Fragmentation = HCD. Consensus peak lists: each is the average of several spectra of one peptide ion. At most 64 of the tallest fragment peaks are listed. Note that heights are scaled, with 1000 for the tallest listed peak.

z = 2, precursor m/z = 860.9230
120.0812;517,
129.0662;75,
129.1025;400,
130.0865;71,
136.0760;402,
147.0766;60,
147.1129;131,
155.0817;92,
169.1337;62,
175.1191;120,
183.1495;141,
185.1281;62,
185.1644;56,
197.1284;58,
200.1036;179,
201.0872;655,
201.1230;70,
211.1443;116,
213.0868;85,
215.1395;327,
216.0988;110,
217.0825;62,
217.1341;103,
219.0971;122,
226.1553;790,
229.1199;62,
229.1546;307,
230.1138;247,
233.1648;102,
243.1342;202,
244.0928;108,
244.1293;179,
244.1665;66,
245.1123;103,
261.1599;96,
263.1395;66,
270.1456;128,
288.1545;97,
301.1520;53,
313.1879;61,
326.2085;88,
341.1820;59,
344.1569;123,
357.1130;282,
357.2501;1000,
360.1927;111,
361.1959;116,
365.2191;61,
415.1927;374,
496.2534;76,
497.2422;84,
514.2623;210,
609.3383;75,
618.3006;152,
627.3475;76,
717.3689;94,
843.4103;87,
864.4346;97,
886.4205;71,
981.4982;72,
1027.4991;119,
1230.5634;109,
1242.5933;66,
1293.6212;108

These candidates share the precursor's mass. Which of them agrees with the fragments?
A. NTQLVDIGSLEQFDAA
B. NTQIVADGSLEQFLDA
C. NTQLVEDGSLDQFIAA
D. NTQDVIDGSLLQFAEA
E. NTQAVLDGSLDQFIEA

E
Matched b and y ions: 2 for A, 4 for B, 3 for C, 4 for D and 8 for E.

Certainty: 0.99
Labelled peaks: 219.0971 -> y2, 216.0988 -> b2, 344.1569 -> b3, 415.1927 -> b4, 514.2623 -> b5, 627.3475 -> b6, 886.4205 -> b9, 1242.5933 -> b12, 201.0872 -> y2-H2O, 496.2534 -> b5-H2O, 609.3383 -> b6-H2O, 981.4982 -> b10-H2O, 301.1520 -> int(TQA), 120.0812 -> imm(F)